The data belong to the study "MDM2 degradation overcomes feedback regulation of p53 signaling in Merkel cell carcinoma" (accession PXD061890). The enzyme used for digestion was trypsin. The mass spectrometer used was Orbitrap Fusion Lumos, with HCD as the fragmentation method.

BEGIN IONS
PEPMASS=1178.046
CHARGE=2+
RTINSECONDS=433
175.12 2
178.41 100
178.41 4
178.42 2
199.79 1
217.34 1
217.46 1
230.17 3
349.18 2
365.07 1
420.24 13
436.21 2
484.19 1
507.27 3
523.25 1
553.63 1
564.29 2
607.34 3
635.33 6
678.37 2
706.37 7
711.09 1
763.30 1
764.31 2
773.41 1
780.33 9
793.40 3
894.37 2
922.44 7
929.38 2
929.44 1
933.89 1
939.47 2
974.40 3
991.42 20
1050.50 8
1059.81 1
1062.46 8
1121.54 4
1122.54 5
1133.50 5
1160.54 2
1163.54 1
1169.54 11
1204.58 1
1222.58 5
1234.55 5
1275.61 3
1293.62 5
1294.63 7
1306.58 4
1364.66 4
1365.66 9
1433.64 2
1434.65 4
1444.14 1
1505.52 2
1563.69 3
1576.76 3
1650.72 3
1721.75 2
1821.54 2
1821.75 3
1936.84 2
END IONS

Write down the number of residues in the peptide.
Peptide length = 21 residues.

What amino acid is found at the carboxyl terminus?
R, arginine.

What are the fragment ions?
175.12 = y1 +R, 349.18 = y3 +SS, 436.21 = y4 +S, 523.25 = y5 +S, 780.33 = y7 +PC[Carbamidomethyl], 894.37 = y8 +N, 991.42 = y9 +P, 1062.46 = y10 +A, 1133.50 = y11 +A, 1234.55 = y12 +T, 1433.64 = y14 +QA, 420.24 = b1 +[TMTpro]-D, 507.27 = b2 +S, 564.29 = b3 +G, 635.33 = b4 +A, 706.37 = b5 +A, 793.40 = b6 +S, 922.44 = b7 +E, 1050.50 = b8 +Q, 1121.54 = b9 +A, 1222.58 = b10 +T, 1293.62 = b11 +A, 1364.66 = b12 +A, 763.30 = y7-NH3, 974.40 = y9-NH3, 1204.58 = b10-H2O, 1275.61 = b11-H2O, 607.34 = a4, 678.37 = a5, 1169.54 = prec-NH3(2+), 1122.54 = b9 M+1, 1294.63 = b11 M+1, 1434.65 = y14 M+1

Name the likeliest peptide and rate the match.
[TMTpro]-DSGAASEQATAAPNPC[Carbamidomethyl]SSSSR
Assignment confidence: very strong

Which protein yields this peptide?
Lipase maturation factor 2 (LMF2, Q9BU23), residues 681 to 701.